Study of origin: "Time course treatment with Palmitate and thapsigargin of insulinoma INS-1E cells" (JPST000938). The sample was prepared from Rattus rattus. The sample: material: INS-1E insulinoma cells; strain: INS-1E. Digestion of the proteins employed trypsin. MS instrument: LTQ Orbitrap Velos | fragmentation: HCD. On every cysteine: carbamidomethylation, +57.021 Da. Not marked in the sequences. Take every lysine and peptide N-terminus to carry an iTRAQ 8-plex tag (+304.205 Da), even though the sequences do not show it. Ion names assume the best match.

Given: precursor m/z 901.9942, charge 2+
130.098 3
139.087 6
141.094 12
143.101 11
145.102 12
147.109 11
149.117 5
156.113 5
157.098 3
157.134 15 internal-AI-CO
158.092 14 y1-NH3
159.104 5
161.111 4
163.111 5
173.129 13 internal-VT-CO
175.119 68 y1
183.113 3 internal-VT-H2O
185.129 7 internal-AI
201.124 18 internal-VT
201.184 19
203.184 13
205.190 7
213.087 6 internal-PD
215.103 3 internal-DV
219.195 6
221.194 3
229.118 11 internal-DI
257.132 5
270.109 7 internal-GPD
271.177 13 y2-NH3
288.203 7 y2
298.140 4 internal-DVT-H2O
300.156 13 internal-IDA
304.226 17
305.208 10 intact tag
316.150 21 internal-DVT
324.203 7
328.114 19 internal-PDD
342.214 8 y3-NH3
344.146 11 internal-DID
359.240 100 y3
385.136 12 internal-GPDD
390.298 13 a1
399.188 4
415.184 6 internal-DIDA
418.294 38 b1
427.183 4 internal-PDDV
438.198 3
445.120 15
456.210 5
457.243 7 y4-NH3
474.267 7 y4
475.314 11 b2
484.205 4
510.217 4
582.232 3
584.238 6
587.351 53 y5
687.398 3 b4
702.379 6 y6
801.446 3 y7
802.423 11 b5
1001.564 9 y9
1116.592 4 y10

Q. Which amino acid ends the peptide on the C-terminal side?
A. The residue is arginine (R).

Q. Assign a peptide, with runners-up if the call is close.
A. LGPDDVTVDIDAIR
P(correct): 99%
Also possible: none found

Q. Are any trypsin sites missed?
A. It has none.